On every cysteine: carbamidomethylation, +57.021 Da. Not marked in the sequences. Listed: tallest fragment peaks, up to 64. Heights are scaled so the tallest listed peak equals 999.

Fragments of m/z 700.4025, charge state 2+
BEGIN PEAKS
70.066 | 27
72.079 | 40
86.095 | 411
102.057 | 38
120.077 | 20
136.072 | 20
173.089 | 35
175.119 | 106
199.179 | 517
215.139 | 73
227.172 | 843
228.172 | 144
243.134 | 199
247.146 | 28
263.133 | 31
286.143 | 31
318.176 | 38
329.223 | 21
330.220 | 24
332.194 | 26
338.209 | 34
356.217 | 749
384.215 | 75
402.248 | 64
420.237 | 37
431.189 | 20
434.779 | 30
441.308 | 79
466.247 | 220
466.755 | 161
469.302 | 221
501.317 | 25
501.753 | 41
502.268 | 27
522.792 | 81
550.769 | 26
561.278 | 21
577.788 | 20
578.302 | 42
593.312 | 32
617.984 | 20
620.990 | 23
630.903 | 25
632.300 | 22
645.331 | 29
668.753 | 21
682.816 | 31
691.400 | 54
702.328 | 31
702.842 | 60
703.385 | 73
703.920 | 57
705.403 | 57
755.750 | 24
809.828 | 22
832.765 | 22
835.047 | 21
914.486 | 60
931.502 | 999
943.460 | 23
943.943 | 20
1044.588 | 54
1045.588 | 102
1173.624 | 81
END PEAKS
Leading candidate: LLELPEGFVVQR (high, 90%)
Explained intensity: 77%
Bond coverage: 7 of 11
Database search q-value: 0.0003
Order not fixed by the main ion series: P5-E6, G7-F8, V10-Q11
Peak annotations: 70.066 = imm P, 72.079 = imm V, 86.095 = imm L/I, 175.119 = y1, 199.179 = a2, 215.139 = int LE-CO, 227.172 = b2, 243.134 = int LE, 247.146 = int FV, 338.209 = b3-H2O, 356.217 = b3, 402.248 = y3, 431.189 = int PEGF, 441.308 = a4, 466.247 = y8++, 469.302 = b4, 501.317 = y4, 522.792 = y9++, 578.302 = y10-H2O++, 691.400 = p-H2O++, 705.403 = y6, 914.486 = y8-NH3, 931.502 = y8, 1044.588 = y9, 1173.624 = y10

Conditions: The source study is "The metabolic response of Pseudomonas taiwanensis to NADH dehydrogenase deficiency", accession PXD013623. Sample source (organism): Pseudomonas taiwanensis. The sample: strain: VLB120; material: cells. The protease used was trypsin. Which instrument? 6550 iFunnel Q-TOF LC/MS.